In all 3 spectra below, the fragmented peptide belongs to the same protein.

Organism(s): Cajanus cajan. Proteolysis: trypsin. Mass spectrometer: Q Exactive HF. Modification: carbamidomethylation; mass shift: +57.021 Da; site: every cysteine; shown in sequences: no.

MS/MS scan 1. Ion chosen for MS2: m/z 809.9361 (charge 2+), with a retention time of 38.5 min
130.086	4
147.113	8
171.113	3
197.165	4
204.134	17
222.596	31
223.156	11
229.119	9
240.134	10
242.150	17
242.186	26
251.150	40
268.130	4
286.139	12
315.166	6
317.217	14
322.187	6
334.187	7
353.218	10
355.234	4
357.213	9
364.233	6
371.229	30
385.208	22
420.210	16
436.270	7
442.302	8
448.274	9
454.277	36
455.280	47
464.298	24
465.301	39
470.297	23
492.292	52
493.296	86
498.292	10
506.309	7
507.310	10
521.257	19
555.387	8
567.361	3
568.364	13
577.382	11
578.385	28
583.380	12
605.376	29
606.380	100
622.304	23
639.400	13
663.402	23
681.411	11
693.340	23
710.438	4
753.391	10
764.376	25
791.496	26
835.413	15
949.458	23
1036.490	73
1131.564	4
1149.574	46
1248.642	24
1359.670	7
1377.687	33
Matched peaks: {"1036.49": "y11", "1149.57": "y12", "1377.69": "y14", "371.23": "b3", "242.19": "b2", "764.38": "y8", "1248.64": "y13", "693.34": "y7", "470.30": "b4", "622.30": "y6", "949.46": "y10", "521.26": "y5", "204.13": "y2", "420.21": "y4", "835.41": "y9", "583.38": "b5", "353.22": "b3-H2O", "753.39": "y15^2", "357.21": "internal-KEV", "555.39": "a5", "147.11": "y1", "442.30": "a4", "1359.67": "y14-H2O", "315.17": "y3-H2O", "130.09": "y1-NH3", "1131.56": "y12-H2O"}
Best hit: LKEVISNAAATTSEGK (confident, 99%)

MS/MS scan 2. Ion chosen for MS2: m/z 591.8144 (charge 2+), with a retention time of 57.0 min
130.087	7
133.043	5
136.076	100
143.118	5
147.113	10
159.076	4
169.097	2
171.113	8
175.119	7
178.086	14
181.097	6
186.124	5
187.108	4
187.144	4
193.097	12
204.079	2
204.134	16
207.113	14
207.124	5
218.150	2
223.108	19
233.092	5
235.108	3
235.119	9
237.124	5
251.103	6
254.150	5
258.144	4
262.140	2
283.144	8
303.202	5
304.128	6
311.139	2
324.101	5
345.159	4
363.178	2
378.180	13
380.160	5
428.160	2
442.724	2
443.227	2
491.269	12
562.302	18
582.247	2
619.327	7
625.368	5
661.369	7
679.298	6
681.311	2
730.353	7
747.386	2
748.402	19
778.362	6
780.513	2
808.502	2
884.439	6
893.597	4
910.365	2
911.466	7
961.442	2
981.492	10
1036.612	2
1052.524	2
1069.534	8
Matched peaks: {"136.08": "imm. Y", "748.40": "y7", "223.11": "internal-YS-CO", "562.30": "y5", "378.18": "y3", "491.27": "y4", "147.11": "y1", "1069.53": "y10", "171.11": "b2", "661.37": "y6", "130.09": "y1-NH3", "911.47": "y8", "251.10": "internal-YS", "133.04": "imm. C(cam)", "233.09": "internal-YS-H2O", "143.12": "a2", "254.15": "b3-H2O", "187.11": "internal-SV", "345.16": "internal-ALC", "159.08": "internal-GT", "258.14": "internal-SVA", "218.15": "y2", "169.10": "internal-SV-H2O"}
Best hit: IGTYSVALCAK (confident, 99%)

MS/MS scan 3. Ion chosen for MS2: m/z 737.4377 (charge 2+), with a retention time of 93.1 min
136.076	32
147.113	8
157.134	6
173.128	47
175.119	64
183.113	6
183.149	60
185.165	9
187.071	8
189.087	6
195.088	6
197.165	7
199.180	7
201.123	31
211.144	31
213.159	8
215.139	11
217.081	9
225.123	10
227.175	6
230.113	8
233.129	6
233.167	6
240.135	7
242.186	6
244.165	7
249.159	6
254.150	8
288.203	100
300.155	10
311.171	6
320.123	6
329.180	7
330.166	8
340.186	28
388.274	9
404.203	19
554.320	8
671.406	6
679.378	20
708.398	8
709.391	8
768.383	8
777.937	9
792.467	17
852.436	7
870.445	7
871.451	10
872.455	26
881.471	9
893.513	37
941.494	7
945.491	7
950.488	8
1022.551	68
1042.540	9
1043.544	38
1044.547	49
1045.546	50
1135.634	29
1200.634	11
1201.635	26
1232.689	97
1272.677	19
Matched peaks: {"288.20": "y2", "1232.69": "y10", "1022.55": "y8", "175.12": "y1", "893.51": "y7", "136.08": "imm. Y", "1135.63": "y9", "340.19": "internal-PLE", "679.38": "y5", "792.47": "y6", "554.32": "internal-PLETL", "242.19": "b2"}
Best hit: KLPLETLYLDIR (confident, 99%)

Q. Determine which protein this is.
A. Methylthioribose-1-phosphate isomerase (KK1_034834, A0A151RME1).

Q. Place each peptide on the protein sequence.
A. KLPLETLYLDIR (31-42), LKEVISNAAATTSEGK (115-130), IGTYSVALCAK (269-279).

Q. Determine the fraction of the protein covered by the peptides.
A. Covered: 39 of 374 residues = 10%.